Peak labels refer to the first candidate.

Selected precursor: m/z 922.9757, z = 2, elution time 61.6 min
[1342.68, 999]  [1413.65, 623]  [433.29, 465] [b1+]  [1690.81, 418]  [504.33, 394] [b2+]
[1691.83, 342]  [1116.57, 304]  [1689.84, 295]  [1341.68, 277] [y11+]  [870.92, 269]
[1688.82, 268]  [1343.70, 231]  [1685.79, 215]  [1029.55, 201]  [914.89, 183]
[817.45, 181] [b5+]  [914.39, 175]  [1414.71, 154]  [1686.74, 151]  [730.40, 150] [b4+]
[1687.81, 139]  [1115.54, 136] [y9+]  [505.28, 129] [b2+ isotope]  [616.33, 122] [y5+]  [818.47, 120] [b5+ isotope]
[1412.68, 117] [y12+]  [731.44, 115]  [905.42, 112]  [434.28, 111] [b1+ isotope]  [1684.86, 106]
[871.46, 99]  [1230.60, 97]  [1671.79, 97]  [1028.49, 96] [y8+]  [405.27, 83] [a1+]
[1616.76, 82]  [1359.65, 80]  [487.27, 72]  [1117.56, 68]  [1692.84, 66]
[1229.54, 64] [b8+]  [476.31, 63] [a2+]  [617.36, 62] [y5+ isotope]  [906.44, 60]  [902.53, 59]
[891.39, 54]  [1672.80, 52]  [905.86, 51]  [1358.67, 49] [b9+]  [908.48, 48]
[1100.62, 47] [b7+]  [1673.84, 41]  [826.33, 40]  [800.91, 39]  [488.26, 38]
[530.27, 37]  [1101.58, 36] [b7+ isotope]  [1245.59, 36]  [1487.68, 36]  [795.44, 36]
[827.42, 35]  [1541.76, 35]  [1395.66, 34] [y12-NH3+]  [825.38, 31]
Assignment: (+304.21)-QAPESPWEEQLAR
Confidence in the match: confident
Chemical formula: C75[13C]7H126N20[15N]2O26; Calculated mass: 1843.9389 Da; Intensity explained: 29%; Cleavages seen: 7 of 12; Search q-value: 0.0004; Taxon: Homo sapiens; Precursor neutral mass: 1843.937 Da; Order not shown by the fragments: P3-E4, P6-W7, Q10-R13

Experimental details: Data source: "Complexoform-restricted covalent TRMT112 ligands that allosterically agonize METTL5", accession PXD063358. Taxon: Homo sapiens. The protease here was trypsin. Fragmentation | CID. Expect fragment mass errors of up to 0.5 m/z.